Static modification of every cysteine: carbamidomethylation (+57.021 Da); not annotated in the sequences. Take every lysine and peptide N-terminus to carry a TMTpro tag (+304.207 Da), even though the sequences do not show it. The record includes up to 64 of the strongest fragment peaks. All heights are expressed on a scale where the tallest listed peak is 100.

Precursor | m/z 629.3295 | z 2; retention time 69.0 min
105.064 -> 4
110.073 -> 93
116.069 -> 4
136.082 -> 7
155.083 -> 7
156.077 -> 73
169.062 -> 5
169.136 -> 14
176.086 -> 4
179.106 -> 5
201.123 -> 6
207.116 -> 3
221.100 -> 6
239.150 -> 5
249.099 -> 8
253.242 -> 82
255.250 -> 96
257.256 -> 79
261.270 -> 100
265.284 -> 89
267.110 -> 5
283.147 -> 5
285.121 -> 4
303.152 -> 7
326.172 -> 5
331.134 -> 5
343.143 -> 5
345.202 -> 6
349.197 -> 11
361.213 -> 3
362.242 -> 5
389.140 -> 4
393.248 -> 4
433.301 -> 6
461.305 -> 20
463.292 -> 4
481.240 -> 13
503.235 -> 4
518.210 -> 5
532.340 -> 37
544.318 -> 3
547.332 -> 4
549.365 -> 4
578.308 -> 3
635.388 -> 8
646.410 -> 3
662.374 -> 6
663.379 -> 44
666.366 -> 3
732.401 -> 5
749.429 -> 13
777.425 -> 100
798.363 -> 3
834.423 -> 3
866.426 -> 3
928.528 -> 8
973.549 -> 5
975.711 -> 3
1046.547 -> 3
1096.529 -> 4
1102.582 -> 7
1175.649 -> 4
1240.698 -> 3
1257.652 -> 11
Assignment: GVAMNPVEH (prob. 99%)
Elemental formula: C48[13C]7H89N13[15N]2O16S
Calculated monoisotopic mass: 1256.6508 Da
Intensity explained: 41%
Backbone bonds with an ion: 7 of 8
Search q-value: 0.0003
Precursor neutral mass: 1256.644 Da
Peptide ends: one end was not made by the enzyme
Stretches of unproven order: P6-V7
Fragment ions: 156.077 y1+; 285.121 y2+; 481.240 y4+; 362.242 b1+; 461.305 b2+; 532.340 b3+; 663.379 b4+; 777.425 b5+; 973.549 b7+; 1102.582 b8+; 267.110 y2-H2O+; 433.301 a2+; 635.388 a4+; 749.429 a5+; 1257.652 precursor+; 326.172 int PVE; 343.143 int MNP; 110.073 immonium H

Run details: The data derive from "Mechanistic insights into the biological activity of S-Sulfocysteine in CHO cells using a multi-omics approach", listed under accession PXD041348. Sample origin: Cricetulus griseus. Sample details: run type: fraction series; strain: CHO-K1 GS; material: cells; extract: tryptic peptides, high pH reversed-phase fraction; fraction: fraction 2. Cleavage enzyme: trypsin. Recorded on timsTOF Pro.